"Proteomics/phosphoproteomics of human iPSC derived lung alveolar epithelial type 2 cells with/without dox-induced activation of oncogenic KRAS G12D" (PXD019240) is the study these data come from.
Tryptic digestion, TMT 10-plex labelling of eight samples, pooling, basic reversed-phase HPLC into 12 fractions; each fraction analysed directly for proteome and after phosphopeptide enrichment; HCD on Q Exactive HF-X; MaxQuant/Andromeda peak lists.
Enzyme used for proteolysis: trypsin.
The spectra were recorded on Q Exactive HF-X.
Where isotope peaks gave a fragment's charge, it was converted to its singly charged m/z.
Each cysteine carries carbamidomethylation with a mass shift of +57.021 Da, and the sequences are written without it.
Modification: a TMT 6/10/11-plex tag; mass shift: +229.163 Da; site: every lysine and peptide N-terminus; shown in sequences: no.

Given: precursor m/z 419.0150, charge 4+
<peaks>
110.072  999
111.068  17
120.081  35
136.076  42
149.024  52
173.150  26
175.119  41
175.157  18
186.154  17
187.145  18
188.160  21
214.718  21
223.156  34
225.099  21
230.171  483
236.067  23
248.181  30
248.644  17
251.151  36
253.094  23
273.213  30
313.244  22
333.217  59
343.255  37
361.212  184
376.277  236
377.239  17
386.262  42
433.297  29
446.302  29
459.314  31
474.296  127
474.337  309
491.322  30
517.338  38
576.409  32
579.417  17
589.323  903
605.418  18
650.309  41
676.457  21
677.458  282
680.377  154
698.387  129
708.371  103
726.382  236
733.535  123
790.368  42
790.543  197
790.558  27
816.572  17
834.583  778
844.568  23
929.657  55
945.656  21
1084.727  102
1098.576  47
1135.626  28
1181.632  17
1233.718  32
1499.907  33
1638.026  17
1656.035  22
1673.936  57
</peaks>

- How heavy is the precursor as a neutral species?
  The neutral mass is 1672.031 Da, from (m/z − 1.00728) × 4.

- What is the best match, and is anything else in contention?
  1) MLDHLTKK (firm, 99%)

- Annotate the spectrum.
  110.072: H immonium
223.156: int(HL-CO)
225.099: int(DH-CO)
230.171: whole tag
251.151: int(HL)
253.094: int(DH)
333.217: a1
361.212: b1
376.277: y1
446.302: a2
459.314: int(TK)
474.296: b2
474.337: y4++
589.323: b3
698.387: a4
708.371: b4-H2O
726.382: b4
733.535: y2
816.572: y3-H2O
834.583: y3
929.657: y4-H2O
1084.727: y5

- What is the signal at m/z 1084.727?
  Peak m/z 1084.727 -> y5: the last 5 residues (HLTKK), charge 1+.

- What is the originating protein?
  Liprin-alpha-4 (PPFIA4, O75335), residues 974 to 981 (shared; other genes: 2).

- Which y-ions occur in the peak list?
  y1, y2, y3, y4 and y5.

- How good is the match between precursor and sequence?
  The error is -0.3 ppm, given a calculated m/z of 419.0151.